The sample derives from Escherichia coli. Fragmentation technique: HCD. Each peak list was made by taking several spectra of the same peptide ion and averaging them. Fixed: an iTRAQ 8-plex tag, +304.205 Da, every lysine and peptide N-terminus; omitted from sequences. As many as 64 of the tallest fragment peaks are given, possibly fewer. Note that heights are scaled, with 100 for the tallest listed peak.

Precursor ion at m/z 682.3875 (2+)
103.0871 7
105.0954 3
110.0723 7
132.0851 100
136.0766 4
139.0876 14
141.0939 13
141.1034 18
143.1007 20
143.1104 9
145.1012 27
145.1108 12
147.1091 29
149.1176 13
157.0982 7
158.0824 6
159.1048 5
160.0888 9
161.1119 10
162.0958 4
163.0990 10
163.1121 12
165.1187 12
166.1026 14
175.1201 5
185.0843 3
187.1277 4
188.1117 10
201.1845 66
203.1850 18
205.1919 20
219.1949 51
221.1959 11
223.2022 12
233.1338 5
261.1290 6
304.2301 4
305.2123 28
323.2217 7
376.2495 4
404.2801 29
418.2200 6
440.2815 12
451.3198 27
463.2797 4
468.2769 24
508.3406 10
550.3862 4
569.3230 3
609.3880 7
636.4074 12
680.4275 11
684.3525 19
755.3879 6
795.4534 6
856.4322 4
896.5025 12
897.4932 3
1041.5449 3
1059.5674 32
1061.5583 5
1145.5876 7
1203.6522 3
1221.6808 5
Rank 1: YTDATGK (99%)
Elemental formula: C46[13C]14H98N14[15N]2O19
Monoisotopic mass: 1362.7605 Da
Bonds covered: 6 of 6
Protein's organism: Escherichia coli
Order taken from the database: none
Interpreted peaks:
103.0871 7 ?
105.0954 3 ?
110.0723 7 ?
132.0851 100 ?
136.0766 4 immonium Y
139.0876 14 ?
141.0939 13 ?
141.1034 18 ?
143.1007 20 ?
143.1104 9 ?
145.1012 27 ?
145.1108 12 ?
147.1091 29 ?
149.1176 13 ?
157.0982 7 ?
158.0824 6 ?
159.1048 5 ?
160.0888 9 ?
161.1119 10 ?
162.0958 4 ?
163.0990 10 ?
163.1121 12 ?
165.1187 12 ?
166.1026 14 ?
175.1201 5 ?
185.0843 3 ?
187.1277 4 ?
188.1117 10 ?
201.1845 66 ?
203.1850 18 ?
205.1919 20 ?
219.1949 51 ?
221.1959 11 ?
223.2022 12 ?
233.1338 5 ?
261.1290 6 ?
304.2301 4 ?
305.2123 28 cleaved tag
323.2217 7 ?
376.2495 4 ?
404.2801 29 ?
418.2200 6 ?
440.2815 12 a1
451.3198 27 y1
463.2797 4 ?
468.2769 24 b1
508.3406 10 y2
550.3862 4 ?
569.3230 3 b2
609.3880 7 y3
636.4074 12 ?
680.4275 11 y4
684.3525 19 b3
755.3879 6 b4
795.4534 6 y5
856.4322 4 b5
896.5025 12 y6
897.4932 3 y6 isotope
1041.5449 3 ?
1059.5674 32 ?
1061.5583 5 ?
1145.5876 7 ?
1203.6522 3 ?
1221.6808 5 ?